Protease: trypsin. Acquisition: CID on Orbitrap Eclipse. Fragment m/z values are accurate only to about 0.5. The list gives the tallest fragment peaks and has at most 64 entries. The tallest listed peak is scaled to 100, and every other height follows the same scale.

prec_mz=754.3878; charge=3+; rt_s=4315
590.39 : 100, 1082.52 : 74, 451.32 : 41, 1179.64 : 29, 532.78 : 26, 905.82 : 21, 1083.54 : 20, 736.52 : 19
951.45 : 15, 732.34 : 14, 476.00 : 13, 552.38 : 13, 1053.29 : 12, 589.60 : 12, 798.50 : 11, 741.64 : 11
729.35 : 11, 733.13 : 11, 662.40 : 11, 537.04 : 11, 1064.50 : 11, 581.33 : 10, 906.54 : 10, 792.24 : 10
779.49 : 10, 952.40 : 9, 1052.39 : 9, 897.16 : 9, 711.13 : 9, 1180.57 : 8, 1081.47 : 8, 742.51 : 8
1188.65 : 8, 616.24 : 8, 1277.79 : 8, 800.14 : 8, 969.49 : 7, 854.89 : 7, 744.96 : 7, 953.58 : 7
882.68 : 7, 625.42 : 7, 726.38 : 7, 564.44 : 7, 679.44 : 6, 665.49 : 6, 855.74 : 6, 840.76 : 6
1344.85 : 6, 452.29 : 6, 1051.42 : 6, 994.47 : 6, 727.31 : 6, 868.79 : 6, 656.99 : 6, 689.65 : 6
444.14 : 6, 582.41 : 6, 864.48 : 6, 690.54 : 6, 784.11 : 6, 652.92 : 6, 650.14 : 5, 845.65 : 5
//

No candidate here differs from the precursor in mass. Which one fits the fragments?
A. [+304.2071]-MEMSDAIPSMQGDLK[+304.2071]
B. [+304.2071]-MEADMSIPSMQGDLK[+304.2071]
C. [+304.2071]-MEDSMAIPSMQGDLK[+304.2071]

B, which is [+304.2071]-MEADMSIPSMQGDLK[+304.2071].

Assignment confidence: 99%
Explained peaks:
451.32  y1
564.44  y2
679.44  y3
736.52  y4
864.48  y5
969.49  b6
792.24  b12^2
905.82  b14^2
662.40  y3-NH3
951.45  b6-H2O
897.16  b14-H2O^2
532.78  b7-H2O^2 or y7-H2O^2
581.33  b8-H2O^2 or y8-H2O^2
590.39  y8^2 or b8^2
1082.52  b7 or y7
1179.64  y8 or b8
452.29  y1 13C
952.40  b6-H2O 13C